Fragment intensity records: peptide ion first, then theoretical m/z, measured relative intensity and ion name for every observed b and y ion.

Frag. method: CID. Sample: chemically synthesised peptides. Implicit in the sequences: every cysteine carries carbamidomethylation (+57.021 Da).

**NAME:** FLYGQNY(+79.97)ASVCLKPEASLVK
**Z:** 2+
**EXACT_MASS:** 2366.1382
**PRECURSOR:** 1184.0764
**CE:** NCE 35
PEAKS
446.30 ... 60 (y4)
481.24 ... 10 (b4)
517.33 ... 110 (y5)
609.30 ... 20 (b5)
646.38 ... 20 (y6)
665.87 ... 10 (y12(2+))
701.39 ... 10 (y13(2+))
723.35 ... 30 (b6)
743.43 ... 1000 (y7)
812.87 ... 20 (b13(2+))
822.91 ... 30 (y14(2+))
861.39 ... 30 (b14(2+))
871.52 ... 320 (y8)
879.93 ... 30 (y15(2+))
943.96 ... 20 (y16(2+))
961.43 ... 40 (b16(2+))
966.38 ... 70 (b7)
972.47 ... 390 (y17(2+))
984.61 ... 170 (y9)
1004.95 ... 50 (b17(2+))
1037.41 ... 130 (b8)
1054.00 ... 610 (y18(2+))
1061.49 ... 20 (b18(2+))
1110.54 ... 60 (y19(2+))
1124.44 ... 70 (b9)
1144.64 ... 870 (y10)
1223.51 ... 190 (b10)
1243.71 ... 190 (y11)
1330.74 ... 320 (y12)
1383.54 ... 80 (b11)
1401.78 ... 270 (y13)
1496.63 ... 160 (b12)
1624.72 ... 190 (b13)
1644.81 ... 110 (y14)
1721.78 ... 10 (b14)
1758.85 ... 130 (y15)
1850.82 ... 80 (b15)
1921.86 ... 10 (b16)
1943.93 ... 10 (y17)

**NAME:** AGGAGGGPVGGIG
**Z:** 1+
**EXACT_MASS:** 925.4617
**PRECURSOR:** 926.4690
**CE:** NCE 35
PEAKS
371.17 ... 10 (b6)
428.19 ... 10 (b7)
499.29 ... 150 (y6)
556.31 ... 120 (y7)
613.33 ... 60 (y8)
624.31 ... 270 (b9)
670.35 ... 200 (y9)
681.33 ... 160 (b10)
738.35 ... 130 (b11)
741.39 ... 40 (y10)
798.41 ... 140 (y11)
851.44 ... 1000 (b12)
855.43 ... 80 (y12)

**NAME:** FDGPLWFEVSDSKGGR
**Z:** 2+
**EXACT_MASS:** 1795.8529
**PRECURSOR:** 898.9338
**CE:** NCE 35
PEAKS
289.16 ... 20 (y3)
417.26 ... 20 (y4)
504.29 ... 140 (y5)
530.26 ... 20 (b5)
619.32 ... 60 (y6)
634.31 ... 50 (y11(2+))
706.35 ... 200 (y7)
716.34 ... 90 (b6)
739.38 ... 90 (y13(2+))
767.89 ... 1000 (y14(2+))
805.42 ... 140 (y8)
825.40 ... 50 (y15(2+))
863.41 ... 50 (b7)
934.46 ... 210 (y9)
992.45 ... 30 (b8)
1081.53 ... 530 (y10)
1091.52 ... 50 (b9)
1267.61 ... 210 (y11)
1293.58 ... 50 (b11)
1380.69 ... 20 (y12)
1508.71 ... 10 (b13)

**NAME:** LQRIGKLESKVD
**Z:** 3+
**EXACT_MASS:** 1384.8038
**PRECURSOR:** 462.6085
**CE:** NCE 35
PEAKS
134.04 ... 74 (y1)
199.63 ... 37 (b3(2+))
224.62 ... 56 (y4(2+))
233.11 ... 111 (y2)
242.15 ... 111 (b2)
289.15 ... 37 (y5(2+))
345.69 ... 259 (y6(2+))
348.73 ... 407 (b6(2+))
361.21 ... 93 (y3)
398.25 ... 148 (b3)
405.27 ... 925 (b7(2+))
409.73 ... 704 (y7(2+))
438.25 ... 130 (y8(2+))
448.24 ... 648 (y4)
469.79 ... 74 (b8(2+))
494.79 ... 56 (y9(2+))
511.34 ... 74 (b4)
513.31 ... 93 (b9(2+))
568.36 ... 278 (b5)
572.84 ... 389 (y10(2+))
577.28 ... 1000 (y5)
626.89 ... 852 (b11(2+))
636.87 ... 407 (y11(2+))
690.37 ... 241 (y6)
696.45 ... 352 (b6)
938.58 ... 19 (b8)

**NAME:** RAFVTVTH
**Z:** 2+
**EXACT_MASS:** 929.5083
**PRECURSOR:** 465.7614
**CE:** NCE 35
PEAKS
156.08 ... 600 (y1)
257.12 ... 290 (y2)
288.17 ... 70 (b5(2+))
356.19 ... 40 (y3)
375.21 ... 20 (b3)
387.71 ... 140 (y7(2+))
388.23 ... 80 (b7(2+))
457.24 ... 430 (y4)
474.28 ... 70 (b4)
556.31 ... 20 (y5)
575.33 ... 110 (b5)
674.40 ... 520 (b6)
703.38 ... 10 (y6)
774.41 ... 30 (y7)
775.45 ... 1000 (b7)

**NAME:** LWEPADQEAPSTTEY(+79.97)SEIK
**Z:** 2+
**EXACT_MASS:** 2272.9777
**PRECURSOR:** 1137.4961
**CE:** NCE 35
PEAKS
429.21 ... 40 (b3)
476.27 ... 20 (y4)
597.30 ... 10 (b5)
712.33 ... 20 (b6)
719.30 ... 30 (y5)
781.83 ... 10 (y13(2+))
839.35 ... 10 (y14(2+))
840.39 ... 40 (b7)
848.34 ... 20 (y6)
874.87 ... 20 (y15(2+))
923.39 ... 1000 (y16(2+))
949.39 ... 50 (y7)
969.43 ... 120 (b8)
987.91 ... 130 (y17(2+))
1040.47 ... 300 (b9)
1050.44 ... 30 (y8)
1080.95 ... 20 (y18(2+))
1224.55 ... 10 (b11)
1234.52 ... 600 (y10)
1305.56 ... 190 (y11)
1325.60 ... 10 (b12)
1426.65 ... 10 (b13)
1434.60 ... 50 (y12)
1677.69 ... 30 (y14)
1845.78 ... 70 (y16)

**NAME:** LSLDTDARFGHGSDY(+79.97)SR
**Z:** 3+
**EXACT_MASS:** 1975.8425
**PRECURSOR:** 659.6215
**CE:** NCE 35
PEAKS
201.12 ... 60 (b2)
262.15 ... 20 (y2)
314.21 ... 10 (b3)
382.63 ... 10 (y6(2+))
429.23 ... 100 (b4)
451.16 ... 70 (y7(2+))
479.67 ... 20 (y8(2+))
505.18 ... 120 (y3)
510.26 ... 20 (b9(2+))
530.28 ... 40 (b5)
538.77 ... 10 (b10(2+))
553.21 ... 80 (y9(2+))
607.30 ... 270 (b11(2+))
620.21 ... 70 (y4)
631.26 ... 180 (y10(2+))
635.81 ... 90 (b12(2+))
645.31 ... 140 (b6)
666.78 ... 230 (y11(2+))
679.33 ... 30 (b13(2+))
707.24 ... 80 (y5)
716.35 ... 10 (b7)
724.29 ... 190 (y12(2+))
736.84 ... 60 (b14(2+))
764.26 ... 220 (y6)
774.82 ... 620 (y13(2+))
832.33 ... 890 (y14(2+))
858.36 ... 30 (b15(2+))
872.45 ... 80 (b8)
888.87 ... 1000 (y15(2+))
901.32 ... 40 (y7)
932.39 ... 690 (y16(2+))
958.34 ... 20 (y8)
1019.52 ... 20 (b9)
1076.54 ... 40 (b10)
1105.41 ... 20 (y9)

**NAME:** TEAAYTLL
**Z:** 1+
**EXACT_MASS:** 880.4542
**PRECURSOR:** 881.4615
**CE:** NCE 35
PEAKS
302.13 ... 20 (b3)
373.17 ... 39 (b4)
509.30 ... 78 (y4)
536.24 ... 157 (b5)
580.33 ... 20 (y5)
637.28 ... 274 (b6)
651.37 ... 59 (y6)
750.37 ... 1000 (b7)

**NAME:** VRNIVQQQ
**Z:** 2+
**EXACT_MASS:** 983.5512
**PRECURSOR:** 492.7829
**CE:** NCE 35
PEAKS
147.08 ... 90 (y1)
256.18 ... 90 (b2)
275.14 ... 190 (y2)
355.72 ... 40 (b6(2+))
370.22 ... 40 (b3)
403.19 ... 470 (y3)
419.75 ... 140 (b7(2+))
443.25 ... 30 (y7(2+))
483.30 ... 710 (b4)
502.26 ... 90 (y4)
582.37 ... 1000 (b5)
615.35 ... 20 (y5)
710.43 ... 610 (b6)
729.39 ... 80 (y6)
838.49 ... 370 (b7)

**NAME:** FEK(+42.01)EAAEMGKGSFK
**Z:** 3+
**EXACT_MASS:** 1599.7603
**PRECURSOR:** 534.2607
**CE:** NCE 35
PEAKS
277.12 ... 90 (b2)
294.18 ... 10 (y2)
377.70 ... 80 (y7(2+))
438.23 ... 40 (y4)
442.22 ... 90 (y8(2+))
447.22 ... 100 (b3)
477.74 ... 40 (y9(2+))
513.26 ... 100 (y10(2+))
566.33 ... 10 (y5)
576.27 ... 20 (b4)
577.78 ... 270 (y11(2+))
623.35 ... 60 (y6)
647.30 ... 30 (b5)
654.30 ... 30 (b12(2+))
662.83 ... 1000 (y12(2+))
718.34 ... 70 (b6)
727.35 ... 170 (y13(2+))
727.83 ... 20 (b13(2+))
754.39 ... 40 (y7)
847.38 ... 40 (b7)
883.43 ... 20 (y8)
954.47 ... 10 (y9)
1025.51 ... 20 (y10)

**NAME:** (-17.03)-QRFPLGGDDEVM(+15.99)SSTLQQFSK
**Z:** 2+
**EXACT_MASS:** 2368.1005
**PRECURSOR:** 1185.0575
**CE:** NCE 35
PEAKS
381.21 ... 70 (y3)
415.21 ... 70 (b3)
509.27 ... 110 (y4)
512.26 ... 10 (b4)
599.28 ... 20 (b11(2+))
625.35 ... 190 (b5)
637.33 ... 120 (y5)
672.80 ... 40 (b12(2+))
682.37 ... 70 (b6)
716.31 ... 60 (b13(2+))
739.39 ... 50 (b7)
750.41 ... 110 (y6)
758.35 ... 30 (y13(2+))
851.46 ... 140 (y7)
854.42 ... 920 (b8)
866.90 ... 10 (b16(2+))
872.89 ... 40 (y16(2+))
929.43 ... 10 (y17(2+))
930.93 ... 30 (b17(2+))
938.49 ... 120 (y8)
969.44 ... 1000 (b9)
977.96 ... 30 (y18(2+))
994.95 ... 80 (b18(2+))
1025.53 ... 200 (y9)
1051.49 ... 20 (y19(2+))
1068.49 ... 120 (b19(2+))
1098.49 ... 400 (b10)
1112.00 ... 20 (b20(2+))
1129.54 ... 30 (y20(2+))
1172.56 ... 70 (y10)
1197.55 ... 350 (b11)
1271.63 ... 90 (y11)
1344.59 ... 230 (b12)
1400.67 ... 340 (y12)
1431.62 ... 90 (b13)
1515.70 ... 300 (y13)
1518.65 ... 90 (b14)
1619.70 ... 90 (b15)
1630.73 ... 10 (y14)
1687.75 ... 30 (y15)
1732.78 ... 170 (b16)
1744.77 ... 60 (y16)
1860.84 ... 140 (b17)
1954.91 ... 30 (y18)
1988.90 ... 70 (b18)